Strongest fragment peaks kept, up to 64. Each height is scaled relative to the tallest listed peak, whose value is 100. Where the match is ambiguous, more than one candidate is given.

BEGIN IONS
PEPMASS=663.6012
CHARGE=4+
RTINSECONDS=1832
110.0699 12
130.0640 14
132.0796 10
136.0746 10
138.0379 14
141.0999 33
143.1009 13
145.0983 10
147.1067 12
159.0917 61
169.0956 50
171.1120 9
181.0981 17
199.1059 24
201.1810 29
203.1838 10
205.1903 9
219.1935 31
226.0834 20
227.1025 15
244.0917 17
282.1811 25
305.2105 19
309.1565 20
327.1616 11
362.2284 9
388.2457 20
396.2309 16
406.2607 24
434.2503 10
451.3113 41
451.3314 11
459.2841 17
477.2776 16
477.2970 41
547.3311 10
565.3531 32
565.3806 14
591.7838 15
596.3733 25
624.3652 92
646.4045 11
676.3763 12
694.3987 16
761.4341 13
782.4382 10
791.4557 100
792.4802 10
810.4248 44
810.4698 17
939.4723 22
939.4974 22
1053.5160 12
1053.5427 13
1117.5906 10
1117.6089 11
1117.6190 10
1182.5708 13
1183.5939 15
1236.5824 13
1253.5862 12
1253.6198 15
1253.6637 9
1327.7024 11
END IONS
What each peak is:
y1 +K[iTRAQ8plex]	451.31
y2 +N	565.35
y3 +E	694.40
y4 +P	791.46
y4^2	396.23
y7 +PTQ	1117.62
b1 +[iTRAQ8plex]-T	406.26
b2 +A	477.30
b3 +F	624.37
b5 +WE	939.50
b6 +N	1053.54
b7 +E	1182.57
b8 +A	1253.62
b2-H2O	459.28
b8-NH3	1236.58
a3	596.37
int. AP	169.10
int. PT-CO	171.11
int. PT-H2O	181.10
int. PT	199.11
int. EN-H2O	226.08
int. PE	227.10
int. EN	244.09
int. PAL	282.18
imm W	159.09
cleaved tag	305.21
Top candidate: [iTRAQ8plex]-TAFWENEAPALPTQPENK[iTRAQ8plex] (prob. 0.99)
Theoretical neutral mass: 2650.3852 Da | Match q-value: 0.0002 | Species: Arachis hypogaea | Residues whose order the peaks leave open: W4-E5, P9-L11, P12-Q14

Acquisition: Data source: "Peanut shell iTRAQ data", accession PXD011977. Taxonomy: Arachis hypogaea. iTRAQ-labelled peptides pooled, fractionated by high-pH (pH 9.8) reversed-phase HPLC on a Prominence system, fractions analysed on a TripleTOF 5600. Proteins were cut into peptides with trypsin. The instrument used was TripleTOF 5600.